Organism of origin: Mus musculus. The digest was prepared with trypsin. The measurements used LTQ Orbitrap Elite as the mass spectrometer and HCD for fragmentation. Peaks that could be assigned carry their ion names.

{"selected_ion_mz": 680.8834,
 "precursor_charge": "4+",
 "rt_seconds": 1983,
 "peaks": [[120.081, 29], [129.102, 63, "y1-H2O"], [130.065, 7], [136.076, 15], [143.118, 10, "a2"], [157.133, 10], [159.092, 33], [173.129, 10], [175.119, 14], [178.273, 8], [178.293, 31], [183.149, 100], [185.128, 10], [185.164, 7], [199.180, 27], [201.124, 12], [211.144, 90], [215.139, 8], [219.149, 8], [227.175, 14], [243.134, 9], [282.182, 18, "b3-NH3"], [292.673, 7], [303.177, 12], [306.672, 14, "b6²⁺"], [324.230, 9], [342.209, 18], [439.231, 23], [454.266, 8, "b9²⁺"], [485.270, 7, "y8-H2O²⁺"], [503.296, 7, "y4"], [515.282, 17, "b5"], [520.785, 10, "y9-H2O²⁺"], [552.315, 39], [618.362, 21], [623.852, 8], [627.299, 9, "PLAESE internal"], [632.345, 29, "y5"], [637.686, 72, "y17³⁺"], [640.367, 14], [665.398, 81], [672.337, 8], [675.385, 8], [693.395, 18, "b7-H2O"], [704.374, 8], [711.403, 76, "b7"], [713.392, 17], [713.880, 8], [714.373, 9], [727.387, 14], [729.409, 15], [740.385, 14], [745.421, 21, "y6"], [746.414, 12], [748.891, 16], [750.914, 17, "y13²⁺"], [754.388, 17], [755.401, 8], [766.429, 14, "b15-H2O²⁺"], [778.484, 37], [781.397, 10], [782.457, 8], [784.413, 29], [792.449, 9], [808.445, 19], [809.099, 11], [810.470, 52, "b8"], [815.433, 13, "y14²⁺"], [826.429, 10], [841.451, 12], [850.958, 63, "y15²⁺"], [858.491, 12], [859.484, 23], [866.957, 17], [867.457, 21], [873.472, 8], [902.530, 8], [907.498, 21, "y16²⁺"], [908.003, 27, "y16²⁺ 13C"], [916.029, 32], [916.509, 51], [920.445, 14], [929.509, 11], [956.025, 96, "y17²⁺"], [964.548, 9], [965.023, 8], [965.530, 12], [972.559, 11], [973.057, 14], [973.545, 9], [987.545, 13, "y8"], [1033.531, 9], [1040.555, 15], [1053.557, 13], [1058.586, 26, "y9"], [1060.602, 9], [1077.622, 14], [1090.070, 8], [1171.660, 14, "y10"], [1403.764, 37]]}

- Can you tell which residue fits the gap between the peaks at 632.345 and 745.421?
  A residue mass of 113.084, that of leucine or isoleucine (L/I), matches the observed gap of 113.076.

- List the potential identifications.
  GLKESPVVPLAESELLAEILEEARK (99%)

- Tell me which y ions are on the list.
  y4, y5, y6, y8, y9, y10, y13, y14, y15, y16 and y17.

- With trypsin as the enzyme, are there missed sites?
  Missed sites: 2, after K3 and R24.

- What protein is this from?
  Trans-1,2-dihydrobenzene-1,2-diol dehydrogenase (Dhdh, Q9DBB8), residues 298 to 322.